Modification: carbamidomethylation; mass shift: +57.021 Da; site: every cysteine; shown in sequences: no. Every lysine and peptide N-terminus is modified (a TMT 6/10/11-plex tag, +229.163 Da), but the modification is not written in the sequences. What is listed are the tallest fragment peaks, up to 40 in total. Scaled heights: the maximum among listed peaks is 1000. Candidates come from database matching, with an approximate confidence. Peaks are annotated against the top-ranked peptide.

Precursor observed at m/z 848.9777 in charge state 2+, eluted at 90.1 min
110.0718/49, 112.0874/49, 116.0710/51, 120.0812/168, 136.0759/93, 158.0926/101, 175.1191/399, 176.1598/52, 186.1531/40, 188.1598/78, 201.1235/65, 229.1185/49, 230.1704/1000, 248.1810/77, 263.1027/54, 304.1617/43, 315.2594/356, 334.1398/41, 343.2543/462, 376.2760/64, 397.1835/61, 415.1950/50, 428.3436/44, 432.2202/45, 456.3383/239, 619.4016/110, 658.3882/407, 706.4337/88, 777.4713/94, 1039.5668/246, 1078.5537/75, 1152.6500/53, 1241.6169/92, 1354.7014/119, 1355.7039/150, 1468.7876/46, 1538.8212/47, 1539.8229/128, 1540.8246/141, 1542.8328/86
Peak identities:
y(1) 175.1191
y(2) 304.1617
y(3) 432.2202
y(5) 658.3882
y(9) 1078.5537
y(10) 1241.6169
y(11) 1354.7014
b(1) 343.2543
b(2) 456.3383
b(3) 619.4016
b(4) 706.4337
b(5) 777.4713
b(7) 1039.5668
b(8) 1152.6500
y(1)-NH3 158.0926
y(3)-NH3 415.1950
a(1) 315.2594
a(2) 428.3436
DL-CO internal 201.1235
DL internal 229.1185
FD internal 263.1027
AFD internal 334.1398
Imm-R-NH3 112.0874
Imm-F 120.0812
Imm-Y 136.0759
tag ion 230.1704
y(11) M+1 1355.7039
Candidates:
* ILYSAFDLIQER (99%)
Modified residues: only the fixed ones; Chemical formula: C76[13C]4H126N17[15N]O22; Monoisotopic mass: 1695.9399 Da; Explained intensity: 84%; Bonds covered: 10 of 11; Organism: Synechococcus elongatus; Neutral mass: 1695.941 Da; Order not fixed by the main ion series: F6-D7

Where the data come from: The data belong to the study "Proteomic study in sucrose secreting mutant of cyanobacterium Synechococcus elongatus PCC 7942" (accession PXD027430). The sample originates from Synechococcus elongatus PCC 7942 = FACHB-805. Experimental condition: strain: PCC 7942. The protease here was trypsin. Spectrometer: Q Exactive HF.